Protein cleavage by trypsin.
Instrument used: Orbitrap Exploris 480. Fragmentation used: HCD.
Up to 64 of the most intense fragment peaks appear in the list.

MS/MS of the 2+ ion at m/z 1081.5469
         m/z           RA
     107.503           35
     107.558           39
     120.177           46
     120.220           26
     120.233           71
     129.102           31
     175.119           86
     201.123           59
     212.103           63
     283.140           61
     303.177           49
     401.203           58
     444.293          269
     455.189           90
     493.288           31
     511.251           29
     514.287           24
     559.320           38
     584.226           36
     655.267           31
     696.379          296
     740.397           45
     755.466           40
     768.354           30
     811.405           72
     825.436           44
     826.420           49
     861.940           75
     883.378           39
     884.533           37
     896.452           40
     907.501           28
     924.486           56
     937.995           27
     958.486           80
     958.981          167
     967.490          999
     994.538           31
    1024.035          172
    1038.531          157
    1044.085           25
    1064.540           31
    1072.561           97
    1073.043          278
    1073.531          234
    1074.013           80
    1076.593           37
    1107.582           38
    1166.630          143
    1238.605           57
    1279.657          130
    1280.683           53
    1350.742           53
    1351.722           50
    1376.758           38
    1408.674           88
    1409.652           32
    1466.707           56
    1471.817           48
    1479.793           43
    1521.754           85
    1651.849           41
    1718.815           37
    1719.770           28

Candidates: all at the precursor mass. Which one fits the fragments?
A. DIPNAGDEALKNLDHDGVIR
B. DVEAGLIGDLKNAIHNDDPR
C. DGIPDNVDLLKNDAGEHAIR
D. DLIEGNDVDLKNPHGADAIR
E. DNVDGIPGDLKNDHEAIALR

A
b and y ions matched in the spectrum: 21 for A, 2 for B, 2 for C, 3 for D and 8 for E.

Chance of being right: 0.99
Marked peaks:
175.119: y1+ +R
444.293: y4+ +GVI
559.320: y5+ +D
696.379: y6+ +H
811.405: y7+ +D
924.486: y8+ +L
1038.531: y9+ +N
1166.630: y10+ +K
1350.742: y12+ +AL
1479.793: y13+ +E
740.397: y13++
1651.849: y15+ +GD
826.420: y15++
861.940: y16++ +A
967.490: y18++ +PN
1024.035: y19++ +I
511.251: b5+
883.378: b9+
1238.605: b12+ +LKN
1466.707: b14+ +LD
1718.815: b16+ +HD
958.486: y18-H2O++
958.981: y18-NH3++
201.123: a2+
1073.043: parent-NH3++
212.103: internal PN
283.140: internal PNA
455.189: internal PNAGD